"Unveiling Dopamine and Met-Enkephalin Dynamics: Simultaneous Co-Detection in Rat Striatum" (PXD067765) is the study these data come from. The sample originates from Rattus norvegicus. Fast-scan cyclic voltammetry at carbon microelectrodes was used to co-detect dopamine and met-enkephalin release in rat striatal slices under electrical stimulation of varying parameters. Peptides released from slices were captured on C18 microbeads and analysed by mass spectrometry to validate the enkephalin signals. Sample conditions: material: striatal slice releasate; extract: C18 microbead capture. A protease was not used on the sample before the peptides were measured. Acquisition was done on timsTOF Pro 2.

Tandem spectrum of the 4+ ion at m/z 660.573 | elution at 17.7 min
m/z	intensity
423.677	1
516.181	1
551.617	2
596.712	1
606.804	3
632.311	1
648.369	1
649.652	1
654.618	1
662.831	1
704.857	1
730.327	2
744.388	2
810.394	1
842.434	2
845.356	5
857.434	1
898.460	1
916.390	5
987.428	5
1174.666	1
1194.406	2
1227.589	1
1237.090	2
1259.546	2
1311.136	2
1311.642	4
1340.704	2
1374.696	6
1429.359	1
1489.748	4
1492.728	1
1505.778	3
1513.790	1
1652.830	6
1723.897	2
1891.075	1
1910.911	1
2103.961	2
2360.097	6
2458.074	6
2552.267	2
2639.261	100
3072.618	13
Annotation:
1505.778  y12
1652.830  y13 +F
551.617  y13^3
1723.897  y14 +A
2552.267  y21
730.327  b6
845.356  b7 +D
916.390  b8 +A
987.428  b9 +A
744.388  y12-H2O^2
2639.261  precursor
Proposed peptides:
* SEIREDDAAFEARVKEEEQKIF [90%]
Modifications: none; Chemical formula: C114H179N31O41; Theoretical neutral mass: 2638.2875 Da; Explained intensity: 63%; Backbone bonds with an ion: 6 of 21; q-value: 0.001; Measured neutral mass: 2638.263 Da